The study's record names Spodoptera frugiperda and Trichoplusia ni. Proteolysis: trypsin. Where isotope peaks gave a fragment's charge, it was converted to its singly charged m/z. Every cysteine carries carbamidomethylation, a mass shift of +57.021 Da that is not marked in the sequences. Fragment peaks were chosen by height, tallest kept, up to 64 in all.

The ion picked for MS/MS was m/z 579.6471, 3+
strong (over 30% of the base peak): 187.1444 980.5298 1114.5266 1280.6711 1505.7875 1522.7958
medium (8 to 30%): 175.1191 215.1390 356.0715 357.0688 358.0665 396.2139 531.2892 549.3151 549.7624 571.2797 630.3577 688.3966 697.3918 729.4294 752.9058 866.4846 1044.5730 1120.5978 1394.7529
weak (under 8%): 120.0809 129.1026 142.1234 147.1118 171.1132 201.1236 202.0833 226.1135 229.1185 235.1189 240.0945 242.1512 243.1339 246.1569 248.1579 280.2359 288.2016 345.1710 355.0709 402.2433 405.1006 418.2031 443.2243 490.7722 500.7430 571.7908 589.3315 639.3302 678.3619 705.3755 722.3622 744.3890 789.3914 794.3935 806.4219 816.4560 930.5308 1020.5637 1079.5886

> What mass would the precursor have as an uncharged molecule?
1735.919 Da, where the mass equals 3 times (m/z − 1.00728).

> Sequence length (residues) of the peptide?
Its length is 15 residues.

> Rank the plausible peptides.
{"TIELSNVNHVVINER": "almost certain"}

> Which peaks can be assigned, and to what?
187.1444 -> a2, 1522.7958 -> y13, 1505.7875 -> y13-NH3, 1280.6711 -> y11, 980.5298 -> y8, 215.1390 -> b2, 729.4294 -> y6, 630.3577 -> y5, 866.4846 -> y7, 531.2892 -> y4, 752.9058 -> y13-H2O^2, 175.1191 -> y1, 243.1339 -> internal-IE, 201.1236 -> internal-LS, 418.2031 -> y3, 1079.5886 -> y9, 490.7722 -> y8^2, 202.0833 -> internal-SN

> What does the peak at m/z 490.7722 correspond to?
The peak at m/z 490.7722 is the ion y8^2, which here means the last 8 residues (NHVVINER), charge 2+.